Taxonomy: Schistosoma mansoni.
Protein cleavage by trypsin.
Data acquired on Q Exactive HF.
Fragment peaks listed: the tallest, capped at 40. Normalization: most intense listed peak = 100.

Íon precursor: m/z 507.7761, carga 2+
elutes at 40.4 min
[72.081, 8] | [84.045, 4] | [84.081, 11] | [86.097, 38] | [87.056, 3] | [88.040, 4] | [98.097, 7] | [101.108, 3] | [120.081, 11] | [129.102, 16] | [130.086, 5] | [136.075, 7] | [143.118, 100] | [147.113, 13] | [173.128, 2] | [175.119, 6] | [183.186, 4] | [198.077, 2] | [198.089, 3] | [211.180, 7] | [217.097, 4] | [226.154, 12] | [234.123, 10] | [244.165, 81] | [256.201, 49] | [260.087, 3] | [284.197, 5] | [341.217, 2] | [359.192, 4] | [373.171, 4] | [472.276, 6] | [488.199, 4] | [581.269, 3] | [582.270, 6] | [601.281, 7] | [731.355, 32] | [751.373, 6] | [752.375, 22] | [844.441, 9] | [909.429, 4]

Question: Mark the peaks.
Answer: 84.081 imm. K-17, 86.097 imm. L/I, 88.040 imm. D, 101.108 imm. K, 129.102 y1-18, 130.086 y1-17, 143.118 a1, 147.113 y1, 226.154 y2-18, 244.165 y2, 256.201 a2, 260.087 GSD internal, 284.197 b2, 341.217 b3, 359.192 y3, 373.171 LGSD internal, 472.276 y4, 731.355 y7, 844.441 y8

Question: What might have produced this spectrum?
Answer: (cam)-LLGSDIDPK
Reliability: good, 90%

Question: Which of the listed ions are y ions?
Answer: y1, y2, y3, y4, y7 and y8.